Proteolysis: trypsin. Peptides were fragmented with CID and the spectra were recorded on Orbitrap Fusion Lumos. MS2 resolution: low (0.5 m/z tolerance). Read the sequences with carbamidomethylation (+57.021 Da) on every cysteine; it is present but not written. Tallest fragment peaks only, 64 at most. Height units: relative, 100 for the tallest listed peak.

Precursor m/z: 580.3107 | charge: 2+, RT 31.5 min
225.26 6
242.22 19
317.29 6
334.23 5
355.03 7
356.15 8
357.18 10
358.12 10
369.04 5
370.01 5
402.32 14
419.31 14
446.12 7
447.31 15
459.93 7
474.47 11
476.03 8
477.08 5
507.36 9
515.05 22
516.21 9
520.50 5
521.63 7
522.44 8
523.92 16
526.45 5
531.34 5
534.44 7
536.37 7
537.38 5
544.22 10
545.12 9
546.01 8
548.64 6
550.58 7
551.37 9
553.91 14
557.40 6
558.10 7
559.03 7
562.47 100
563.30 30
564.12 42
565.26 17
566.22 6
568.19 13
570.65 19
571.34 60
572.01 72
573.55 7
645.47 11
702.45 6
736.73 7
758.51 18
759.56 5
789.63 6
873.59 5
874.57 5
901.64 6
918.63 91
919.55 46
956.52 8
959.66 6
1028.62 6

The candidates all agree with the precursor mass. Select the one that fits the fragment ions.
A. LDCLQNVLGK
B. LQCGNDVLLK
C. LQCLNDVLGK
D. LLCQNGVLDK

Answer: C
Ion matches (b and y): 3 for A, 7 for B, 11 for C and 5 for D.

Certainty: confident
Fragment assignments: b2-NH3 225.26 | b2 242.22 | y3 317.29 | b3 402.32 | y8++ 459.93 | y9-H2O++ 515.05 | y9++ 523.92 | y5 531.34 | parent-H2O++ 571.34 | y6 645.47 | y7 758.51 | y7 isotope 759.56 | y8 918.63 | y8 isotope 919.55 | b8 956.52 | y9-H2O 1028.62